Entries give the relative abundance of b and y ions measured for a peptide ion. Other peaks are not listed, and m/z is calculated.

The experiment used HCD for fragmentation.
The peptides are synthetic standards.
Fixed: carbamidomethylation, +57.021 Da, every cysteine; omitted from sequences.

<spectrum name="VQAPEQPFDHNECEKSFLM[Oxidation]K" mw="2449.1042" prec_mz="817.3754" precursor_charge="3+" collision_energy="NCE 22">
<MZ>147.113 228.134 294.148 299.171 407.232 525.267 529.754 641.333 651.297 653.325 719.826 776.828 777.340 841.349 850.874 899.400 905.397 963.430 1027.951 1058.501 1076.477 1111.996 1152.507 1438.645</MZ>
<abundance>1 80 1 67 1 2 1 2 1 5 5 1 1 1 1 20 1 5 4 1 100 77 1 1</abundance>
<ann>"y1+" "b2+" "y2+" "b3+" "y3+" "b5+" "y8++" "y5+" "y10++" "b6+" "y11++" "b13++" "y12++" "b14++" "y13++" "y14++" "b15++" "y15++" "y16++" "y8+" "y17++" "y18++" "b19++" "y11+"</ann>
</spectrum>

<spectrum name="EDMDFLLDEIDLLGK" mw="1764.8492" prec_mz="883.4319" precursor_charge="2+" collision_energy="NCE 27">
<MZ>147.113 204.134 245.077 317.218 376.117 430.302 491.144 545.329 638.213 658.413 751.297 787.456 864.381 902.483 979.408 1015.567 1108.450 1128.651 1275.719 1336.561 1390.746 1449.645 1521.787</MZ>
<abundance>4 28 20 18 2 10 16 15 19 8 21 16 9 78 1 100 2 56 22 2 15 1 5</abundance>
<ann>"y1+" "y2+" "b2+" "y3+" "b3+" "y4+" "b4+" "y5+" "b5+" "y6+" "b6+" "y7+" "b7+" "y8+" "b8+" "y9+" "b9+" "y10+" "y11+" "b11+" "y12+" "b12+" "y13+"</ann>
</spectrum>

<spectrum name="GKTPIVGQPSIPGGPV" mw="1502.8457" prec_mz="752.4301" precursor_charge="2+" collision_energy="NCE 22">
<MZ>186.124 215.139 272.160 287.171 329.182 426.235 497.308 539.319 539.816 588.343 596.377 626.351 645.364 653.398 693.891 723.404 781.457 851.462 878.509 908.484 965.541 1007.552 1078.625 1175.678 1217.689 1232.700 1289.721 1318.737</MZ>
<abundance>2 17 4 2 1 100 4 2 1 1 8 1 1 1 1 26 21 1 1 7 1 3 50 1 2 2 8 1</abundance>
<ann>"b2+" "y2+" "y3+" "b3+" "y4+" "y5+" "b5+" "y6+" "b11++" "b12++" "b6+" "y7+" "b14++" "b7+" "b15++" "y8+" "b8+" "y9+" "b9+" "y10+" "b10+" "y11+" "b11+" "b12+" "y13+" "b13+" "b14+" "y14+"</ann>
</spectrum>

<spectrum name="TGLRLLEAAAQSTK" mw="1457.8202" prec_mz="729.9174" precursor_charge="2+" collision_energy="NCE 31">
<MZ>147.113 159.076 248.160 335.193 427.758 428.262 463.277 498.795 534.288 541.346 562.825 605.325 606.341 650.883 654.430 676.362 783.472 805.405 854.509 918.489 925.547 996.584 1031.573 1124.642 1211.674 1312.722</MZ>
<abundance>65 4 69 100 22 23 50 29 34 8 15 21 20 6 24 37 43 19 35 14 73 97 16 79 40 30</abundance>
<ann>"y1+" "b2+" "y2+" "y3+" "b8++" "b4+" "b9++" "b10++" "y5+" "b5+" "b11++" "y6+" "b12++" "y12++" "b6+" "y7+" "b7+" "y8+" "b8+" "y9+" "b9+" "b10+" "y10+" "b11+" "b12+" "b13+"</ann>
</spectrum>

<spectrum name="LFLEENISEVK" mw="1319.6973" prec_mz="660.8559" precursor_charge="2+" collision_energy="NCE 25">
<MZ>147.113 246.181 261.160 374.244 375.224 462.256 503.286 530.780 575.340 604.314 632.329 689.383 746.372 818.425 859.456 946.488 947.468 1060.552 1075.531 1174.599 1207.620</MZ>
<abundance>9 9 100 17 3 17 7 22 4 12 2 13 3 31 4 2 46 81 2 1 8</abundance>
<ann>"y1+" "y2+" "b2+" "b3+" "y3+" "y4+" "b4+" "y9++" "y5+" "y10++" "b5+" "y6+" "b6+" "y7+" "b7+" "b8+" "y8+" "y9+" "b9+" "b10+" "y10+"</ann>
</spectrum>

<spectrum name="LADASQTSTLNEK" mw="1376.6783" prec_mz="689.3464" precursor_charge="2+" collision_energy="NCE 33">
<MZ>147.113 185.128 276.155 300.155 390.198 691.362 920.468 1007.500 1078.537 1193.564</MZ>
<abundance>36 65 25 100 35 58 43 92 52 57</abundance>
<ann>"y1+" "b2+" "y2+" "b3+" "y3+" "y6+" "y8+" "y9+" "y10+" "y11+"</ann>
</spectrum>

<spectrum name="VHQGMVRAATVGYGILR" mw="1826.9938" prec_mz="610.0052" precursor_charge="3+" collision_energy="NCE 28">
<MZ>175.119 237.135 365.193 404.716 422.215 440.235 458.309 475.753 526.277 575.811 588.846 604.322 621.372 638.380 678.393 685.854 703.900 714.364 732.411 777.462 796.440 864.970 878.509 949.547 1020.584</MZ>
<abundance>2 33 8 1 1 1 1 2 2 1 1 12 1 1 4 1 2 1 33 1 100 3 2 1 1</abundance>
<ann>"y1+" "b2+" "b3+" "b7++" "b4+" "b8++" "y4+" "b9++" "b10++" "b11++" "y11++" "b12++" "y5+" "y12++" "y6+" "b13++" "y13++" "b14++" "y14++" "y7+" "y15++" "y16++" "y8+" "y9+" "y10+"</ann>
</spectrum>

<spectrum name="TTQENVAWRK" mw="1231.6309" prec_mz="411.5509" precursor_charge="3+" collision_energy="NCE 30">
<MZ>147.113 203.103 303.214 451.746 489.293 515.775 560.330 566.299 659.399 773.442 902.484</MZ>
<abundance>49 34 18 23 56 53 100 38 28 34 30</abundance>
<ann>"y1+" "b2+" "y2+" "y7++" "y3+" "y8++" "y4+" "y9++" "y5+" "y6+" "y7+"</ann>
</spectrum>

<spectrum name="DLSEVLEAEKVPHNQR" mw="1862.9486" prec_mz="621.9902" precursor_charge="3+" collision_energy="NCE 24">
<MZ>175.119 229.118 316.150 326.170 375.704 417.220 439.751 445.193 504.273 539.791 544.261 554.279 557.785 604.313 607.319 651.332 657.345 660.855 710.389 724.375 750.401 774.910 786.388 818.426 857.425 878.495 1078.575 1114.563 1213.631</MZ>
<abundance>3 34 15 12 3 2 5 10 4 9 9 3 3 28 2 44 9 48 29 2 7 22 2 100 2 3 2 2 2</abundance>
<ann>"y1+" "b2+" "b3+" "y5++" "y6++" "y3+" "y7++" "b4+" "y8++" "y9++" "b5+" "y4+" "b10++" "y10++" "b11++" "y5+" "b6+" "y11++" "y12++" "b13++" "y6+" "y13++" "b7+" "y14++" "b8+" "y7+" "y9+" "b10+" "b11+"</ann>
</spectrum>

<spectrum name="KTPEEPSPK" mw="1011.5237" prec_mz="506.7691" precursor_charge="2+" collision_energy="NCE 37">
<MZ>244.166 392.198 428.250 557.293 783.388 884.436</MZ>
<abundance>56 58 52 25 100 35</abundance>
<ann>"y2+" "y7++" "y4+" "y5+" "y7+" "y8+"</ann>
</spectrum>

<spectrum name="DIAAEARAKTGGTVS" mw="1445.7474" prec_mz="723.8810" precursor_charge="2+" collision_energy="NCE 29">
<MZ>106.050 205.118 229.118 300.155 306.166 371.193 420.209 474.267 500.235 514.280 521.257 538.788 542.791 571.302 574.307 609.826 621.826 649.352 666.367 671.360 720.389 727.373 798.410 876.490 926.505 947.527 1027.553 1076.569 1084.575 1141.596 1147.607 1218.644 1242.644</MZ>
<abundance>2 14 85 100 2 23 7 11 7 4 10 2 4 5 15 48 11 9 40 36 6 14 11 7 35 16 14 17 4 8 17 23 4</abundance>
<ann>"y1+" "y2+" "b2+" "b3+" "y3+" "b4+" "y5+" "y10++" "b5+" "b10++" "y6+" "y11++" "b11++" "b12++" "y12++" "y13++" "b13++" "y7+" "y14++" "b14++" "y8+" "b7+" "b8+" "y9+" "b9+" "y10+" "b10+" "y11+" "b11+" "b12+" "y12+" "y13+" "b13+"</ann>
</spectrum>

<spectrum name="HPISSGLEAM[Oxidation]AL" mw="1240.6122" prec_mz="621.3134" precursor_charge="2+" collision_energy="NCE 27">
<MZ>132.102 203.139 235.119 348.203 350.174 411.211 421.212 446.730 520.247 555.766 579.289 692.373 821.415 892.452 1039.488 1110.525</MZ>
<abundance>18 45 10 4 13 35 8 91 73 20 9 26 64 100 53 19</abundance>
<ann>"y1+" "y2+" "b2+" "b3+" "y3+" "b8++" "y4+" "b9++" "b10++" "b11++" "b6+" "b7+" "b8+" "b9+" "b10+" "b11+"</ann>
</spectrum>

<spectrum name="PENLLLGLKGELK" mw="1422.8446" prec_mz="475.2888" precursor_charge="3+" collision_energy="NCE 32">
<MZ>147.113 227.103 260.197 287.682 341.146 372.734 389.239 429.276 446.261 454.230 485.818 542.360 567.314 574.356 582.835 599.382 663.903 680.398 687.440 737.419 744.461 850.503 857.545 970.630</MZ>
<abundance>51 43 39 10 56 18 2 24 56 77 17 11 38 43 16 34 46 6 16 9 100 4 75 36</abundance>
<ann>"y1+" "b2+" "y2+" "y5++" "b3+" "y7++" "y3+" "y8++" "y4+" "b4+" "y9++" "y10++" "b5+" "y5+" "b11++" "y11++" "y12++" "b6+" "y6+" "b7+" "y7+" "b8+" "y8+" "y9+"</ann>
</spectrum>